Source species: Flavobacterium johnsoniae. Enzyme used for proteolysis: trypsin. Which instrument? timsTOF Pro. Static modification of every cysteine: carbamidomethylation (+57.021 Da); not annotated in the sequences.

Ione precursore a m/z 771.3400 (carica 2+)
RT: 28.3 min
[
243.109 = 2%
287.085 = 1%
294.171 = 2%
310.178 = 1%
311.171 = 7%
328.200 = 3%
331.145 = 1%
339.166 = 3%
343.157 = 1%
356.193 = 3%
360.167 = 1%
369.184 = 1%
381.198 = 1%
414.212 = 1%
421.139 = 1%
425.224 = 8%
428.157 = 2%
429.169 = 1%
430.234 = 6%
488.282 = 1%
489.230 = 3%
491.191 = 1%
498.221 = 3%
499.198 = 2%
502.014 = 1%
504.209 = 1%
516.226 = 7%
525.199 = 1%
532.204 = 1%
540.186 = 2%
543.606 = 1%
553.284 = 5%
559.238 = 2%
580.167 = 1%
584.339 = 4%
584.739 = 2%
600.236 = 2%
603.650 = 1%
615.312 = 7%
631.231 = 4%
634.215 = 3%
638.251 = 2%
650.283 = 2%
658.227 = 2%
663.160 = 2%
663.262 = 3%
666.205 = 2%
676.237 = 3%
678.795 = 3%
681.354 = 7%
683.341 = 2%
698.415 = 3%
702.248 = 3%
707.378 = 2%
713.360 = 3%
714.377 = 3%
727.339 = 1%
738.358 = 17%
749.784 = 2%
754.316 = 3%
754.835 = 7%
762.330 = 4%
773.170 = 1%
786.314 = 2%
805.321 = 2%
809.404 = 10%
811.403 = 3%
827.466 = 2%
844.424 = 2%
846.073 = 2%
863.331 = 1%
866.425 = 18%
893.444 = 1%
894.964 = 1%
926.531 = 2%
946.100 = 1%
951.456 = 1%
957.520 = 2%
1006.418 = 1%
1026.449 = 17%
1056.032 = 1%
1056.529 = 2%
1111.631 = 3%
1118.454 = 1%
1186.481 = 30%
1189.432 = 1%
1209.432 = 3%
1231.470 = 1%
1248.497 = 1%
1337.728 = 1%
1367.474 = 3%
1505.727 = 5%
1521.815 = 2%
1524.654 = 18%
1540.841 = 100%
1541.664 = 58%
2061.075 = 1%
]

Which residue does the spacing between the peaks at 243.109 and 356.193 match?
The spacing comes out at 113.084. That corresponds to leucine or isoleucine (L/I), residue mass 113.084.

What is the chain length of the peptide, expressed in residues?
A total of 15 residues.

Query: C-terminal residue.
Lysine, i.e. K.

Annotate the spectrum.
y3 +MFK = 425.22, y4 +Q = 553.28, y7 +GGA = 738.36, y8 +A = 809.40, y9 +G = 866.43, y10 +C = 1026.45, y11 +C = 1186.48, y12^2+ +L = 650.28, y13^2+ +G = 678.80, b3 +ANG = 243.11, b4 +L = 356.19, b5 +C = 516.23, b13 = 1248.50, b4-NH3 = 339.17, b5-H2O = 498.22, b5-NH3 = 499.20, b8-H2O = 786.31, b13-NH3 = 1231.47, a4 = 328.20, prec-H2O^2+ = 762.33, prec = 1541.66, int(GLC) = 331.15

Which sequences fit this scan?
{"ANGLCCGAGGAQMFK": "confident"}

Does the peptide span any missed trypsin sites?
It has none.